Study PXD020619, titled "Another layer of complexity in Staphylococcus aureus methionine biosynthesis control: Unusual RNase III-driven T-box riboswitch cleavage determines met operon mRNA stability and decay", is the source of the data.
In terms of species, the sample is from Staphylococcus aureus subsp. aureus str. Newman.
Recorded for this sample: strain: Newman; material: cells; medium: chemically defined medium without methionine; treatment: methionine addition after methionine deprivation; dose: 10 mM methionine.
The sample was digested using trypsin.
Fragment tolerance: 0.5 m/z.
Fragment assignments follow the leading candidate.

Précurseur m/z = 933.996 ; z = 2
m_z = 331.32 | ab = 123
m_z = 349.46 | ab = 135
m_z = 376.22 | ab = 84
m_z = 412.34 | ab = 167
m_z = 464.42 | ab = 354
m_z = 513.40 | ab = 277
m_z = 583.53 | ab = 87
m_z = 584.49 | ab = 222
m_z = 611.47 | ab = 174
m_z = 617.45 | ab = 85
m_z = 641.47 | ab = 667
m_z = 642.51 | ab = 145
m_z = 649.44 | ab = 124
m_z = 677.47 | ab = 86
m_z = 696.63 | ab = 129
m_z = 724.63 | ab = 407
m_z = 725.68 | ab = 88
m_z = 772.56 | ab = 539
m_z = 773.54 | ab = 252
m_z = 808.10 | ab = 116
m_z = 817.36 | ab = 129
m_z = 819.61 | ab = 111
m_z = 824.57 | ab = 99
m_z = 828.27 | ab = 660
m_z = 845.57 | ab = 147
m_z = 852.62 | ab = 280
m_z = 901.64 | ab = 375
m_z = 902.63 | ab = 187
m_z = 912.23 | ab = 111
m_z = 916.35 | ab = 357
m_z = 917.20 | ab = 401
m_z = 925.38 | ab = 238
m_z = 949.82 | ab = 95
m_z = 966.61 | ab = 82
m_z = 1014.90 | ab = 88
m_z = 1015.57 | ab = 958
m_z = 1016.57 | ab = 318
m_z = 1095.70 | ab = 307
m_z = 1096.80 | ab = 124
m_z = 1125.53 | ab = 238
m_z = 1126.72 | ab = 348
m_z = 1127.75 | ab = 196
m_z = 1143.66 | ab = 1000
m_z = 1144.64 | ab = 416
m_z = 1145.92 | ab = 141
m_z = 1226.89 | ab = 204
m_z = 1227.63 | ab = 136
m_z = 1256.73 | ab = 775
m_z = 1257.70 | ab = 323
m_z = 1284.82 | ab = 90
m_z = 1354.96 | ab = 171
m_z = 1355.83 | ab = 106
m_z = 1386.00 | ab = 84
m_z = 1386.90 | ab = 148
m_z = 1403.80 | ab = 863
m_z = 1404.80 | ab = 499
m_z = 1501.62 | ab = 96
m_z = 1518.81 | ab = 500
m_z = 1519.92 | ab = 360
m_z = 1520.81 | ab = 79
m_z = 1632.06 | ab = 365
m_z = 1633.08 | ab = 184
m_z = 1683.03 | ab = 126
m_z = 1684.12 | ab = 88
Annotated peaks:
331.32  b(3)-H2O
349.46  b(3)
412.34  y(3)
464.42  b(4)
513.40  y(4)
583.53  a(5)
584.49  y(5)
611.47  b(5)
641.47  y(6)
642.51  y(6) 13C
696.63  a(6)
724.63  b(6)
725.68  b(6) 13C
772.56  y(7)
773.54  y(7) 13C
824.57  a(7)
852.62  b(7)
901.64  y(8)
902.63  y(8) 13C
925.38  parent-H2O^2
966.61  b(8)
1015.57  y(9)
1016.57  y(9) 13C
1095.70  b(9)
1096.80  b(9) 13C
1143.66  y(10)
1144.64  y(10) 13C
1256.73  y(11)
1257.70  y(11) 13C
1403.80  y(12)
1404.80  y(12) 13C
1518.81  y(13)
1519.92  y(13) 13C
1632.06  y(14)
1633.08  y(14) 13C
1683.03  b(15)
1684.12  b(15) 13C
Call: K[Label:13C(6)15N(2)]VIDFLQNEMGATNIR[Label:13C(6)15N(4)]
Assignment confidence: 0.99
Molecular formula: C68[13C]12H133N17[15N]6O25S; Backbone bonds with an ion: 13 of 15; From protein: Isocitrate dehydrogenase [NADP] (icd, P65099); Organism: Staphylococcus aureus; Order not fixed by the main ion series: K1-V2, N14-I15